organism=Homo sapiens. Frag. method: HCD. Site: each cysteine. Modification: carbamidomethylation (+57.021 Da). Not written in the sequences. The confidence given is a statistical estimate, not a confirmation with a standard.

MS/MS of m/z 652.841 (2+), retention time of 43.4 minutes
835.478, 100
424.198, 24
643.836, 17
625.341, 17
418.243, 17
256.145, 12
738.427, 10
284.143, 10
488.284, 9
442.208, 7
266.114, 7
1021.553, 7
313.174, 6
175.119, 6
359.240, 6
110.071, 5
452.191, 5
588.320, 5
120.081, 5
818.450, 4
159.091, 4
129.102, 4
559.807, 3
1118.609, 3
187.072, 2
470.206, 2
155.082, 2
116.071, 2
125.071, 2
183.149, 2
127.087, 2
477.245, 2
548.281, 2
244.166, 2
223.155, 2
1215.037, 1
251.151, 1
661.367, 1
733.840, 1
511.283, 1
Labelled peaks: 835.478 [y7]; 643.836 [precursor-18(2+)]; 625.341 [y5]; 418.243 [y7(2+)]; 738.427 [y6]; 488.284 [y4]; 442.208 [a4]; 266.114 [b3-18]; 1021.553 [y8]; 313.174 [y5(2+)]; 175.119 [y1]; 359.240 [y3]; 110.071 [immonium H]; 452.191 [b4-18]; 588.320 [y10(2+)]; 818.450 [y7-17]; 159.091 [immonium W]; 559.807 [y9(2+)]; 1118.609 [y9]; 187.072 [b2]; 470.206 [b4]; 155.082 [int. GP]; 127.087 [int. GP-28]; 477.245 [int. PLHE]; 548.281 [int. PLHEA]; 223.155 [int. LH-28]; 251.151 [int. LH]; 661.367 [int. PLHEAL]; 511.283 [y8(2+)]
Assignment: EGPWPLHEALR - 0.99
Chemical formula: C60H89N17O16
Monoisotopic mass: 1303.6673 Da
Bond coverage: 9 of 10
Protein: Testis-specific Y-encoded-like protein 1 (TSPYL1, Q9H0U9)
Protein's organism: Homo sapiens
Precursor neutral mass: 1303.667 Da
Residues the ladder does not order: A9-L10